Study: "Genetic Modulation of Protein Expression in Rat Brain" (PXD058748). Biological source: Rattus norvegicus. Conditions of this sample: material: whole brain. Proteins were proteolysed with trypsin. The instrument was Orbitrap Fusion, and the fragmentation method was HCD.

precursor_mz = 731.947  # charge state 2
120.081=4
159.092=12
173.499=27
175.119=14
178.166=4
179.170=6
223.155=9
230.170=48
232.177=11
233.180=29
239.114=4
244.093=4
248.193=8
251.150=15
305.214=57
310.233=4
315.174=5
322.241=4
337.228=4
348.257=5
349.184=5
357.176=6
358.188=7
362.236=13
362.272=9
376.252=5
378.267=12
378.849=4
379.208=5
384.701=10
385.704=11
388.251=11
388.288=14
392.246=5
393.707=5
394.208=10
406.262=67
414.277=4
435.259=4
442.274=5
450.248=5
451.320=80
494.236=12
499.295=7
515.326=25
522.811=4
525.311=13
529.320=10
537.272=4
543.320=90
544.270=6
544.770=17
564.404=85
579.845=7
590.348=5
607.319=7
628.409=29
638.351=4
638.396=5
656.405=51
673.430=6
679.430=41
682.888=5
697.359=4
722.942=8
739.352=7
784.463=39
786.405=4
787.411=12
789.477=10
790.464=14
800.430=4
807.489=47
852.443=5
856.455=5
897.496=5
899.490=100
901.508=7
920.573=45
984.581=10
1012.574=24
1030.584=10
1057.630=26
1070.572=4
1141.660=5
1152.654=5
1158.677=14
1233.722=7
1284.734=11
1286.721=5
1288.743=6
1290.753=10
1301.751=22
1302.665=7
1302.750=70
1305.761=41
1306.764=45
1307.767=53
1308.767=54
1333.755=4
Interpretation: [TMTpro]-THLQDLK[TMTpro]
Reliability: confident
Competing matches: none found
Modified residues: a TMTpro tag on the N-terminus and a TMTpro tag on K7
Share of listed intensity explained: 54%
Precursor neutral mass: 1461.879 Da
Marked peaks: int. HL-CO at 223.16, int. QD at 244.09, int. HL at 251.15, intact tag at 305.21, int. LQD at 357.18, a1 at 378.27, int. HLQ at 379.21, b1 at 406.26, b5^2+ at 450.25, y1 at 451.32, int. HLQD at 494.24, a2 at 515.33, b2-H2O at 525.31, y6^2+ at 529.32, b2 at 543.32, y2 at 564.40, a3 at 628.41, b3-H2O at 638.40, b3 at 656.41, y3 at 679.43, precursor-H2O^2+ at 722.94, b4 at 784.46, y4-H2O at 789.48, y4-NH3 at 790.46, y4 at 807.49, b5 at 899.49, y5 at 920.57, a6 at 984.58, b6 at 1012.57, y6 at 1057.63